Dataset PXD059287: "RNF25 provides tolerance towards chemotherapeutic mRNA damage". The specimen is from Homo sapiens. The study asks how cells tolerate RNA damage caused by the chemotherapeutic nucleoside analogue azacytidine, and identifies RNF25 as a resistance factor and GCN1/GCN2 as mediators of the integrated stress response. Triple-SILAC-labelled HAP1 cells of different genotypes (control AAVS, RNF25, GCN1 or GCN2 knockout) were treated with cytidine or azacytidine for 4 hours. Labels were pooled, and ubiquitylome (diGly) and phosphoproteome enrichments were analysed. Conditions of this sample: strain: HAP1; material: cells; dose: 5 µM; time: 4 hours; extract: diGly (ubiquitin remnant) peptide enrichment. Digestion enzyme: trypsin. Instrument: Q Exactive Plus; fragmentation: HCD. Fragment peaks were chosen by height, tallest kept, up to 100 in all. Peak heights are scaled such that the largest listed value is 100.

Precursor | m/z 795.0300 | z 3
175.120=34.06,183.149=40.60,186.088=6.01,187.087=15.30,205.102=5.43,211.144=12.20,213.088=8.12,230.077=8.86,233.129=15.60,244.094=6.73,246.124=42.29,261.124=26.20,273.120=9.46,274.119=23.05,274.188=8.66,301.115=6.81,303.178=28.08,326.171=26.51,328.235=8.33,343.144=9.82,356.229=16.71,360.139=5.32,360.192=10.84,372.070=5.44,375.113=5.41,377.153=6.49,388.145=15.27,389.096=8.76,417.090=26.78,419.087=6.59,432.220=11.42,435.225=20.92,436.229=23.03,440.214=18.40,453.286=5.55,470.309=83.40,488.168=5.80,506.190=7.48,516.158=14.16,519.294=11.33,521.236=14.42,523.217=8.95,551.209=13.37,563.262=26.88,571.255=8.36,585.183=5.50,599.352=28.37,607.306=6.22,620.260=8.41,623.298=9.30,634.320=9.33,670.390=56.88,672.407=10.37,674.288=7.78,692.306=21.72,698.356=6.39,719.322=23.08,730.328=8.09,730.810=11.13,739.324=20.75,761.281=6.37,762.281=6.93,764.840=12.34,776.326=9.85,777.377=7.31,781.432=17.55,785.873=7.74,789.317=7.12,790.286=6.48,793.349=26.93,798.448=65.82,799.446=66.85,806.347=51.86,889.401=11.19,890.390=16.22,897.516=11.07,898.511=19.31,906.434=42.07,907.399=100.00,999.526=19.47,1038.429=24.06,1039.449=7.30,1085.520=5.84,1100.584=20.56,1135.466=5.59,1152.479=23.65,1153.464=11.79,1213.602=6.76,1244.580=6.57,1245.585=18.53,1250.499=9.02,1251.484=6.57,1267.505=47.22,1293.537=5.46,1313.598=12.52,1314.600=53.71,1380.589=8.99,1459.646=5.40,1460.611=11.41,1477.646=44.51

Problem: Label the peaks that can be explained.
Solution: y1 = 175.120; y2 = 303.178; y3 = 432.220; y4 = 563.262; y5 = 692.306; y6 = 806.347; y7 = 907.399; y8 = 1038.429; y9 = 1152.479; y10 = 1267.505; y11 = 1380.589; y12 = 1477.646; y12^2 = 739.324; b3 = 273.120; b4 = 388.145; b5 = 551.209; b6 = 793.349; b7 = 906.434; y5-H2O = 674.288; y6-NH3 = 789.317; y12-NH3 = 1460.611; y12-NH3^2 = 730.810; b6-NH3 = 776.326; b7-NH3 = 889.401; b12-NH3 = 1459.646; b12-NH3^2 = 730.328; a5 = 523.217; int. GQD = 301.115; int. PID = 326.171; int. PIDN = 440.214; int. K(+114.04)IP = 453.286; int. YK(+114.04)I = 519.294; int. DYK(+114.04) = 521.236; int. PIDNM = 571.255; int. DYK(+114.04)I = 634.320

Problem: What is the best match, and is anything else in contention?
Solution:
* SGQDYK(+114.04)IPIDNMTNEMEQR | 99%

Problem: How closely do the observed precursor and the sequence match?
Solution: m/z (calc) = 795.0266; error = +4.3 ppm.

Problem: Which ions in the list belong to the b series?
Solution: b3, b4, b5, b6 and b7.

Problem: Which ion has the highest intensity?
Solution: The ion y7 gives the peak at m/z 907.399; it corresponds to the last 7 residues (TNEMEQR), charge 1+.

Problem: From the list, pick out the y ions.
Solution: y1, y2, y3, y4, y5, y6, y7, y8, y9, y10, y11 and y12.